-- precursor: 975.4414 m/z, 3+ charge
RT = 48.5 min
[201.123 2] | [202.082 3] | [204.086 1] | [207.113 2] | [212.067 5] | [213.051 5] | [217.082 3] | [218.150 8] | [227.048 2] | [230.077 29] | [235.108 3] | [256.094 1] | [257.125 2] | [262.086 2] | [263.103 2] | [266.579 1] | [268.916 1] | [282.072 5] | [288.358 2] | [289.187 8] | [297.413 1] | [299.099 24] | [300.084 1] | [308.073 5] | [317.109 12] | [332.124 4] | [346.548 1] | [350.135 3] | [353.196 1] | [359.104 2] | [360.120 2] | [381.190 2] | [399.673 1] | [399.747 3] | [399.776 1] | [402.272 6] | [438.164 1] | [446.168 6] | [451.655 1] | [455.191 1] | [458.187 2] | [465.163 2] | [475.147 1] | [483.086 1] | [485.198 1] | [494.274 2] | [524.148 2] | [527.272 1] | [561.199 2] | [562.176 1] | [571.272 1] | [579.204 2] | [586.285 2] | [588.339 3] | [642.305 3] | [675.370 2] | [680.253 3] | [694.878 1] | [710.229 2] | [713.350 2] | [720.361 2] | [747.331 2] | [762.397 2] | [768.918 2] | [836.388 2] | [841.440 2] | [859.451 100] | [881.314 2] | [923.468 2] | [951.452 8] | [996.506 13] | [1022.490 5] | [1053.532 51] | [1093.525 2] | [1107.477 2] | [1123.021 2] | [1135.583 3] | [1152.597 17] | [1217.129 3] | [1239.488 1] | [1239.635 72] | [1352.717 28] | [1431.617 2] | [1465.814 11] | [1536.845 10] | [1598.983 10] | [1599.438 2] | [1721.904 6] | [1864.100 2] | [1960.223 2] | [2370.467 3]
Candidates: {"NDSFDTC(cam)M(ox)SEGQALISVGHPSSGEIAAK": "99%"}
Modifications: carbamidomethylation on C7 and oxidation on M8
Calculated mass: 2923.2964 Da
Precursor error: +2.0 ppm
Explained intensity: 83%
Cleavages seen: 19 of 27
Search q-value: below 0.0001
Identified fragments: {"218.150": "y2+ +AK", "289.187": "y3+ +A", "402.272": "y4+ +I", "588.339": "y6+ +GE", "675.370": "y7+ +S", "762.397": "y8+ +S", "859.451": "y9+ +P", "996.506": "y10+ +H", "1053.532": "y11+ +G", "527.272": "y11++", "1152.597": "y12+ +V", "1239.635": "y13+ +S", "1352.717": "y14+ +I", "1465.814": "y15+ +L", "1536.845": "y16+ +A", "768.918": "y16++", "1721.904": "y18+ +GQ", "1123.021": "y22++", "230.077": "b2+ +ND", "317.109": "b3+ +S", "579.204": "b5+ +FD", "680.253": "b6+ +T", "201.123": "y2-NH3+", "841.440": "y9-H2O+", "1135.583": "y12-NH3+", "212.067": "b2-H2O+", "213.051": "b2-NH3+", "299.099": "b3-H2O+", "300.084": "b3-NH3+", "446.168": "b4-H2O+", "561.199": "b5-H2O+", "562.176": "b5-NH3+", "202.082": "a2+", "207.113": "int(SF-CO)", "217.082": "int(DT)", "235.108": "int(SF)", "257.125": "int(GQA)", "262.086": "int(TC(cam))", "263.103": "int(FD)", "308.073": "int(C(cam)M(ox))", "332.124": "int(DSF-H2O)", "350.135": "int(DSF)", "381.190": "int(SVGH)", "458.187": "int(PSSGE)", "465.163": "int(DSFD)", "524.148": "int(DTC(cam)M(ox))", "571.272": "int(PSSGEI)"}

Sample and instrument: Species sampled: Schistosoma mansoni. Recorded for this sample: material: esophageal fragment; time: adult, 45 days after mouse infection. Protein cleavage by trypsin.